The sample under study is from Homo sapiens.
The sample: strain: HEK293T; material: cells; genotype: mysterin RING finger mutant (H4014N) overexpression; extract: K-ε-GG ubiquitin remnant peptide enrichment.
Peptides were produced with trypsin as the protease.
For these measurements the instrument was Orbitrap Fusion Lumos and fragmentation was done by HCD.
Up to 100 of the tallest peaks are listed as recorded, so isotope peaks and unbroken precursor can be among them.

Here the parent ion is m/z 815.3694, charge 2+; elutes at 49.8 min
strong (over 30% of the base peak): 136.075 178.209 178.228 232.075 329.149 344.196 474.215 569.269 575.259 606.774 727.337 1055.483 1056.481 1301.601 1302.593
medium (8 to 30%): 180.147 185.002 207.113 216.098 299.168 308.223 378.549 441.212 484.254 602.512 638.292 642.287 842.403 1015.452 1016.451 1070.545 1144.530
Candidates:
* AC[Carbamidomethyl]K[GG]TPQSQQSAYF [likely]
Measured neutral mass: 1628.724 Da
Peak annotations:
* 136.075 = imm. Y
* 216.098 = int. QS
* 232.075 = b2+
* 329.149 = y2+
* 344.196 = int. K[GG]T
* 441.212 = int. PQSQ
* 474.215 = b3+
* 569.269 = int. PQSQQ
* 575.259 = b4+
* 606.774 = b10-H2O++
* 642.287 = b11-H2O++
* 1015.452 = b8+
* 1016.451 = b8+ iso1
* 1055.483 = y9+
* 1056.481 = y9+ iso1
* 1301.601 = b11+
* 1302.593 = b11+ iso1